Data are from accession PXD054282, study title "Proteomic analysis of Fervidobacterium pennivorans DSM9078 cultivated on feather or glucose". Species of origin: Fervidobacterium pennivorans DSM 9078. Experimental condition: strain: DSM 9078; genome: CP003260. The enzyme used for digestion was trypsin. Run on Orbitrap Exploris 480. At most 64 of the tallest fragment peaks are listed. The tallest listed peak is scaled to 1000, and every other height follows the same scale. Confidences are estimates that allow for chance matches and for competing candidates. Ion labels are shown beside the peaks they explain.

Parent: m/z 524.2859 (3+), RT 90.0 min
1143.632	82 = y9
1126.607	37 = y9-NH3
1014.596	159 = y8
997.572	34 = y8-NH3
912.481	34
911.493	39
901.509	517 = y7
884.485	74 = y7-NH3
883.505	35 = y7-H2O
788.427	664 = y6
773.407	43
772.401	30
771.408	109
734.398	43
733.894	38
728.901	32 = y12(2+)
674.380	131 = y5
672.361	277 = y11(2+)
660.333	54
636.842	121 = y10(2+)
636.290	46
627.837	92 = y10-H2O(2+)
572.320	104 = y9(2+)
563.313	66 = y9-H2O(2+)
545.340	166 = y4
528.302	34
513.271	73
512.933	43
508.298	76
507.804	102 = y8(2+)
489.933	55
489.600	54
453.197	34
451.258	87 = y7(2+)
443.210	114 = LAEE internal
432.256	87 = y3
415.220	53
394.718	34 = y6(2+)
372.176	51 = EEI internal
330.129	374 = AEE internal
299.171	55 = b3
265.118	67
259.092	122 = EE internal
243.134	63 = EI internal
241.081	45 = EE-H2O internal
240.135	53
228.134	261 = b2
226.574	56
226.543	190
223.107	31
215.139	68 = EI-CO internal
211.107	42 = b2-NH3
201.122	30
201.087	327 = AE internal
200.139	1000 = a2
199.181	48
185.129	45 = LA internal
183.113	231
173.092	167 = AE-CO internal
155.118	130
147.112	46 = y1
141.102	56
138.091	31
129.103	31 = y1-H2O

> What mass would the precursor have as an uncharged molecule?
1569.836 Da, which is the difference m/z − 1.00728 multiplied by 3.

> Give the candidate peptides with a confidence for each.
* NLAEEIINELREK: 99%